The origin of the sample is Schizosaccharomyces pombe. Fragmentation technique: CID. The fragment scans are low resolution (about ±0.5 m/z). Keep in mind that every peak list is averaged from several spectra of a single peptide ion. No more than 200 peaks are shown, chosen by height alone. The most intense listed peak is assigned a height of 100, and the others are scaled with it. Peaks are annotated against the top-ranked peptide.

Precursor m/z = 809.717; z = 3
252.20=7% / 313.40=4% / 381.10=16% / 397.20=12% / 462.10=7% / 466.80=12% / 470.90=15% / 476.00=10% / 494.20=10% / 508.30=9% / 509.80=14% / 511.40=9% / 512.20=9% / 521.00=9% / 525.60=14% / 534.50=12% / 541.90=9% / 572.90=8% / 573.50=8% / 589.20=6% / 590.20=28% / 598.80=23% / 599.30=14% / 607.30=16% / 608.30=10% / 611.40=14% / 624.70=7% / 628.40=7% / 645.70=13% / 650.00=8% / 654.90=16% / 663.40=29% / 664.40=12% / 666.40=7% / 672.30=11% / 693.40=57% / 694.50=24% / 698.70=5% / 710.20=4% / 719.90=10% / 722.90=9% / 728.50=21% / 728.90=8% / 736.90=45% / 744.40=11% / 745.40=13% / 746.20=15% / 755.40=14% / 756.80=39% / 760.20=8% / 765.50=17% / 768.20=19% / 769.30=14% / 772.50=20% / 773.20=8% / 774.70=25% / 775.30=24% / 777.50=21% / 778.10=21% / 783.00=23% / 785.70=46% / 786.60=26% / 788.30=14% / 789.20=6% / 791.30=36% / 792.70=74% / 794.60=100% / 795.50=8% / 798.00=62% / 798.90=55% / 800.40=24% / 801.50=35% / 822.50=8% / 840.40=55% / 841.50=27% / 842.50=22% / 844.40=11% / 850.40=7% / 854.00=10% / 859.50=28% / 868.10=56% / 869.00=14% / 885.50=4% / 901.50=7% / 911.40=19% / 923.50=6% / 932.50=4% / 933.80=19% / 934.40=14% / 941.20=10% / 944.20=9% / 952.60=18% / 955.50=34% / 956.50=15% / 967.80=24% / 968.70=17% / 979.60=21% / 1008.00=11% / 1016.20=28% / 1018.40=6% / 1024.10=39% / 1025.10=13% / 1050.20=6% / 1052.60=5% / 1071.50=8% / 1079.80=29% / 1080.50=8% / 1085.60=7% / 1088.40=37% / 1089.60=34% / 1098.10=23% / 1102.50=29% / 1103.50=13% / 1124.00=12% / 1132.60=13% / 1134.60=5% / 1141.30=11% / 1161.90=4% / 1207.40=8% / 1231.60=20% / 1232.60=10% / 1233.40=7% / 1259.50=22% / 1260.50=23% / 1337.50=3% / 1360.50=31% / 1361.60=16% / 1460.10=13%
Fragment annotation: 397.20 (y3 +YSK), 693.40 (y6 +PAQ), 840.40 (y7 +F), 955.50 (y8 +D), 1102.50 (y9 +F), 1231.60 (y10 +E), 1360.50 (y11 +E), 967.80 (y16²⁺), 1024.10 (y17²⁺ +I), 1088.40 (y18²⁺ +E), 252.20 (b2 +NH), 381.10 (b3 +E), 494.20 (b4 +I), 607.30 (b5 +L), 744.40 (b6 +H), 534.50 (b9²⁺ +SHV), 598.80 (b10²⁺ +E), 663.40 (b11²⁺ +E), 736.90 (b12²⁺ +F), 794.60 (b13²⁺ +D), 868.10 (b14²⁺ +F), 1016.20 (b17²⁺ +PAQ), 1141.30 (b19²⁺ +YS), 1085.60 (y9-NH3), 589.20 (b5-H2O), 694.50 (y6 13C), 841.50 (y7 13C), 956.50 (y8 13C), 1103.50 (y9 13C), 1232.60 (y10 13C), 1361.60 (y11 13C)
First choice: NHEILHSHVEEFDFPAQYSK
Confidence: very strong
Elemental formula: C110H155N29O34
Theoretical neutral mass: 2426.1291 Da
Explained intensity: 35%
Backbone bonds with an ion: 13 of 19
Protein match: Vigilin 1 (vgl1, O59810)
Location: 735-754
Protein's organism: Schizosaccharomyces pombe
Order not fixed by the main ion series: N1-H2, S7-V9, P15-Q17, Y18-S19